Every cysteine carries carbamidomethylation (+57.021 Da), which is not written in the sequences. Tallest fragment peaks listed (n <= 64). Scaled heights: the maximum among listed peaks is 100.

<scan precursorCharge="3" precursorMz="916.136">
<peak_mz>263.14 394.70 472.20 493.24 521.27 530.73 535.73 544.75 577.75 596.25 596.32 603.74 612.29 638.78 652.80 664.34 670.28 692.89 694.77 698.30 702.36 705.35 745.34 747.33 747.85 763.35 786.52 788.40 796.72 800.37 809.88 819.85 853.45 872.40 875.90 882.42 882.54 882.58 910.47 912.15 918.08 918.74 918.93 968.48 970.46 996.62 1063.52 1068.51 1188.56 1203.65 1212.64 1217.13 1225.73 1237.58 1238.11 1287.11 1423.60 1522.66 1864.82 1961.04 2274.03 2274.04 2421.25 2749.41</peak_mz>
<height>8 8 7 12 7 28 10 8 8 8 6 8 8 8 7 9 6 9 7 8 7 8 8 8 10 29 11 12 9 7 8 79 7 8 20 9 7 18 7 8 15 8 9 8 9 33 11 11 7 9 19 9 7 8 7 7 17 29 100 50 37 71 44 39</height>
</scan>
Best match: GMHPNKEEHESFVDINPLTGIILR
Match probability: 90%
PTMs: none
Formula: C121H192N34O37S
Monoisotopic mass: 2745.3908 Da
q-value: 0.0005
From protein: Lysosome membrane protein 2 (Scarb2, O35114)
Residues: 355-378
Precursor neutral mass: 2745.386 Da
Stretches of unproven order: G1-M2, P4-H9, E10-S11, D14-I15, P17-R24
Assignments:
mz,ion
530.73,b9++
638.78,b11++
853.45,y22+++
875.90,b15++
882.58,y8+
910.47,precursor-NH3+++
996.62,y9+
1423.60,b12+
1522.66,b13+
1864.82,b16+
2421.25,y21+

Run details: Taxonomy: Mus musculus. Recorded for this sample: material: sperm from caudal epididymis; time: 8 weeks old; multiplexed genotypes: Tmem232 knockout and wild type. Proteins were cut into peptides with trypsin. Source instrument: timsTOF Pro. Multiply charged fragments may be listed at their singly charged m/z, since the data were charge-deconvoluted.